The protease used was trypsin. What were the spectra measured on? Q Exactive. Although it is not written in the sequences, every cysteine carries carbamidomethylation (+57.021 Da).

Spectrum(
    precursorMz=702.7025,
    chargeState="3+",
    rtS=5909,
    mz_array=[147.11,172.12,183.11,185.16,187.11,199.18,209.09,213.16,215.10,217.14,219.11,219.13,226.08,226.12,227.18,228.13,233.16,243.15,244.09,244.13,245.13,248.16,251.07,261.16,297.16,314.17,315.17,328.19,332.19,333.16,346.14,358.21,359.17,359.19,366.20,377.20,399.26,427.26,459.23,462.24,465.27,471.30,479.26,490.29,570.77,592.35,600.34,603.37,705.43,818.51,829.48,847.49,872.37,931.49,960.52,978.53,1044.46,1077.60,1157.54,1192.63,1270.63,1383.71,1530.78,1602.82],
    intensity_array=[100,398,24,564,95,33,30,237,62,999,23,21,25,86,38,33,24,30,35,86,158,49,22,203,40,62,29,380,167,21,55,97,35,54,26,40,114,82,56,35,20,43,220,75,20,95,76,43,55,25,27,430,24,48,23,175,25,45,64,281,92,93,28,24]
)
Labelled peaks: 147.11 y1 | 217.14 a2 | 243.15 y2-H2O | 244.13 y2-NH3 | 245.13 b2 | 261.16 y2 | 315.17 y3-NH3 | 332.19 y3 | 333.16 internal-FAN | 359.17 b3 | 399.26 internal-ATLL | 462.24 y4-NH3 | 479.26 y4 | 592.35 y5 | 705.43 y6 | 818.51 y7 | 931.49 y16²⁺
Suggested sequence: MLNEDELRDATLLIFANK
Posterior probability: 99%
Chemical formula: C92H152N24O30S
Theoretical neutral mass: 2105.0827 Da
Error: +1.4 ppm
Explained intensity: 36%
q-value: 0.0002
Neutral mass: 2105.086 Da
Residues whose order the peaks leave open: M1-L2, E4-T11